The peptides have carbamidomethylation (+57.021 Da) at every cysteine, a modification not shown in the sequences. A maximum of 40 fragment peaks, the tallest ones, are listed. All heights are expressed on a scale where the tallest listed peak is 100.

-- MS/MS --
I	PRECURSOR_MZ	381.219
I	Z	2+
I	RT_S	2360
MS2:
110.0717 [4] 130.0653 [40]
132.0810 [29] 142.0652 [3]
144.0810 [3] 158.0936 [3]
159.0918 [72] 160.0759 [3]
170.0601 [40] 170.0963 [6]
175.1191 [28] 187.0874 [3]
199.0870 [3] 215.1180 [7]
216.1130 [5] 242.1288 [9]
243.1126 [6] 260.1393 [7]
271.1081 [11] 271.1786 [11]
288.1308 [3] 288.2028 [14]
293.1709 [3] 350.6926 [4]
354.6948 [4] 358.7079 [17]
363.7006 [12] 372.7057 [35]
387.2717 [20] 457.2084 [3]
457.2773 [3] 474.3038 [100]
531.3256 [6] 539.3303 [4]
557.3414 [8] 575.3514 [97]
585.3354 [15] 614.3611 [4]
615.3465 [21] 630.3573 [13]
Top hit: WTSVIR
Reliability: firm, 99%
Chemical formula: C35H56N10O9; Calculated mass: 760.4232 Da; Share of listed intensity explained: 59%; Source protein: Platelet-activating factor acetylhydrolase IB subunit beta (PAFAH1B1, P43034); Residues: 55-60; Measured neutral mass: 760.423 Da; Order not shown by the fragments: none
Assignments:
m/z 175.1191: y1+
m/z 288.2028: y2+
m/z 387.2717: y3+
m/z 474.3038: y4+
m/z 575.3514: y5+
m/z 288.1308: b2+
m/z 158.0936: y1-NH3+
m/z 271.1786: y2-NH3+
m/z 457.2773: y4-NH3+
m/z 557.3414: y5-H2O+
m/z 260.1393: a2+
m/z 372.7057: precursor-NH3++
m/z 159.0918: imm(W)

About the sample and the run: Source organism: Homo sapiens. Proteins were cut into peptides with trypsin. The technique used to fragment the peptides was HCD.